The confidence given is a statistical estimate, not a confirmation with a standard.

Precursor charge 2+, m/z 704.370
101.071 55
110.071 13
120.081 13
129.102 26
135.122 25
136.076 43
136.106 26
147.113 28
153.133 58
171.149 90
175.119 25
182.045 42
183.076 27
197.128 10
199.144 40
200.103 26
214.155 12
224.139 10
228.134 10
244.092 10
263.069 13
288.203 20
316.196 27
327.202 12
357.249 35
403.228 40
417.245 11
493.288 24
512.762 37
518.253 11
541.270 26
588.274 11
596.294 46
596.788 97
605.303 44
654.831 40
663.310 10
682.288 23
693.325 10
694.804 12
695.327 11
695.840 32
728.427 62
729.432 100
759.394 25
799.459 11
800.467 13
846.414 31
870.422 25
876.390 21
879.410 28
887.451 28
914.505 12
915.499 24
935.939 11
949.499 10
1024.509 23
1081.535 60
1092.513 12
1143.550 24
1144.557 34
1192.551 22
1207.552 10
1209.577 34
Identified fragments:
y1 +K(+6.02) 153.133
y2 +Y 316.196
y3 +S 403.228
y4 +D 518.253
y6 +QL 759.394
y7 +Q 887.451
y8 +H 1024.509
y8++ 512.762
y9 +G 1081.535
y9++ 541.270
y10++ +Q 605.303
y11++ +V 654.831
b2 +VV 199.144
b3 +Q 327.202
y1-H2O 135.122
y1-NH3 136.106
y7-NH3 870.422
y10-H2O++ 596.294
y10-NH3++ 596.788
a2 171.149
internal VQ 228.134
imm Q 101.071
imm H 110.071
imm Y 136.076
Putative IDs:
1. VVQGHQQLDSYK(+6.02) (very high)
PTMs: a heavy SILAC label on K12 | Chemical formula: C55[13C]6H96N18O20 | Calculated mass: 1406.7250 Da | Intensity explained: 50% | Bond coverage: 10 of 11 | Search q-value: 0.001 | Protein match: Ubiquitin-like modifier-activating enzyme 1 (Uba1, Q02053) | Residues: 912-923 | Organism: Mus musculus

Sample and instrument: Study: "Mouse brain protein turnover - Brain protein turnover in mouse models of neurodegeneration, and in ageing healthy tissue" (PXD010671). The sample analysed here came from Mus musculus. The sample was digested using trypsin. The fragmentation method was HCD, and the measurements were made on Q Exactive.